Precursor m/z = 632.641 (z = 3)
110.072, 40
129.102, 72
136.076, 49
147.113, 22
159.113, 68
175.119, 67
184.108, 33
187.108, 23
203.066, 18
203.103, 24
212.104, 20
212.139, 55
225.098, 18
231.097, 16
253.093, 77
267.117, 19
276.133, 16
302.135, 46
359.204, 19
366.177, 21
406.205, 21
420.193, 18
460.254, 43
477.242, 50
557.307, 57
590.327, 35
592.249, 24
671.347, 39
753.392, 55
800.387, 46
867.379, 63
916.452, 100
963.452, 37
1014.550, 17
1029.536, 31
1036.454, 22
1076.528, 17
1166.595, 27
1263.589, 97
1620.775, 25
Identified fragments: 110.072: H immonium | 136.076: Y immonium | 175.119: y1 | 184.108: internal PN-CO | 212.104: internal PN | 212.139: b2-CH4SO | 225.098: internal N[Deamidated]H-CO | 253.093: internal N[Deamidated]H | 366.177: internal N[Deamidated]HI | 406.205: y4 | 477.242: y5 | 590.327: y6 | 592.249: internal PNQN[Deamidated]H | 753.392: y7 | 867.379: b7 | 916.452: y8 | 1029.536: y9 | 1166.595: y10 | 1620.775: y14
Peptide: M[Oxidation]KPNQN[Deamidated]HIYYIAGSSR
Probability correct: 45%
Other candidates: M[Oxidation]KPN[Deamidated]QNHIYYIAGSSR (confidence 45%)

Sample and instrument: The study's record names Spodoptera frugiperda and Trichoplusia ni. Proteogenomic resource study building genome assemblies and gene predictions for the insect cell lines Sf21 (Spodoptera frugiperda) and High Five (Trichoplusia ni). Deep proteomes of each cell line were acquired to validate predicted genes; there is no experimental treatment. Sample details: strain: Sf21; material: cells; extract: tryptic peptides, high pH reversed-phase prefractionated; method: MaxQuant Andromeda peak list, HCD FTMS. For digestion, trypsin was used. These are deconvoluted peaks, so an ion of higher charge, the precursor included, can appear at its 1+ m/z.